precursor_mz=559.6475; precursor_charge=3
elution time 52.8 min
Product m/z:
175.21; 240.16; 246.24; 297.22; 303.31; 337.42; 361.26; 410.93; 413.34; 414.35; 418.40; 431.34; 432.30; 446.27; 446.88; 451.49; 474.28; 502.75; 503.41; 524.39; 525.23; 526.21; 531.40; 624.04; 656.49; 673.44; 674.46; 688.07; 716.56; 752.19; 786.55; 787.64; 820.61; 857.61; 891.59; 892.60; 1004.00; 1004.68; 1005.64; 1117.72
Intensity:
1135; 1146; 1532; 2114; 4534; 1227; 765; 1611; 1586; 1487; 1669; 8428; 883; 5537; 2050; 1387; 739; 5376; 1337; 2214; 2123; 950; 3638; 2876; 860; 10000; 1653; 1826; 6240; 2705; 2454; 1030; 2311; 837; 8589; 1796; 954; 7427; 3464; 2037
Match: [iTRAQ8plex]-LIC[Carbamidomethyl]EALIEQGAR 0.99
PTMs: an iTRAQ 8-plex tag on the N-terminus and carbamidomethylation on C3
Molecular formula: C65[13C]7H125N20[15N]O22S
Calculated mass: 1675.9234 Da
Mass error: -1.6 ppm
Share of listed intensity explained: 79%
Bonds covered: 10 of 11
Observed mass: 1675.921 Da
Fragment annotation: 673.44 y6, 891.59 b5, 431.34 y4, 1004.68 b6, 716.56 b10(2+), 502.75 b6(2+), 303.31 y3, 531.40 b2, 1005.64 b6 isotope, 624.04 b8(2+), 752.19 b11(2+), 786.55 y7, 820.61 b4, 1117.72 b7, 688.07 b9(2+), 892.60 b5 isotope, 418.40 b1, 674.46 y6 isotope, 410.93 b4(2+), 413.34 y4-H2O, 246.24 y2, 337.42 y6(2+), 175.21 y1, 787.64 y7 isotope, 432.30 y4 isotope, 857.61 y8

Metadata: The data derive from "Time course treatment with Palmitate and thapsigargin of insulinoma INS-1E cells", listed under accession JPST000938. The sample was prepared from Rattus rattus. Sample details: material: INS-1E insulinoma cells; strain: INS-1E. The peptides result from digestion with trypsin. Spectra were recorded on LTQ Orbitrap Velos using CID fragmentation. Fragment tolerance: 0.5 m/z.